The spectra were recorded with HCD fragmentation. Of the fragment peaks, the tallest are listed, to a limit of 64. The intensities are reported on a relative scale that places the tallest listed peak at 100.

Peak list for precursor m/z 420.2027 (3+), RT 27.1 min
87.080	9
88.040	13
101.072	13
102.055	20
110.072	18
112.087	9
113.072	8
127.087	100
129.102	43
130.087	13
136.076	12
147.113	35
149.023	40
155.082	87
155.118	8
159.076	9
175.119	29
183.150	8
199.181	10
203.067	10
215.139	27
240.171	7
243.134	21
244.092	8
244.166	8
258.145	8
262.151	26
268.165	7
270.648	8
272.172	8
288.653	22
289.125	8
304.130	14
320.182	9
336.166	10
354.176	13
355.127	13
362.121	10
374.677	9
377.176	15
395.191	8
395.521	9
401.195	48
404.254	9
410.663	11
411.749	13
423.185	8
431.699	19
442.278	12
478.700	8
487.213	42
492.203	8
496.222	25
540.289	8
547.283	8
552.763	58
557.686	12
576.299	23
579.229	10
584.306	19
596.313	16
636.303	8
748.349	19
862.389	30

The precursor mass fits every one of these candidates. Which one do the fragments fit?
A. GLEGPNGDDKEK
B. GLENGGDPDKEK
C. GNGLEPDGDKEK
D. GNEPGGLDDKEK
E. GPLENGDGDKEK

Chosen: E (GPLENGDGDKEK). b and y ions matched in the spectrum: 2 for A, 2 for B, 4 for C, 2 for D and 12 for E.

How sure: 0.99
Assigned peaks:
147.113	y1
404.254	y3
576.299	y5
288.653	y5 2+
748.349	y7
374.677	y7 2+
862.389	y8
431.699	y8 2+
496.222	y9 2+
552.763	y10 2+
401.195	y11 3+
155.082	b2
268.165	b3
129.102	y1-H2O
130.087	y1-NH3
258.145	y2-H2O
423.185	y8-NH3 2+
487.213	y9-H2O 2+
127.087	a2
240.171	a3
215.139	int(LE-CO)
243.134	int(LE)
244.092	int(EN)
88.040	D immonium
102.055	E immonium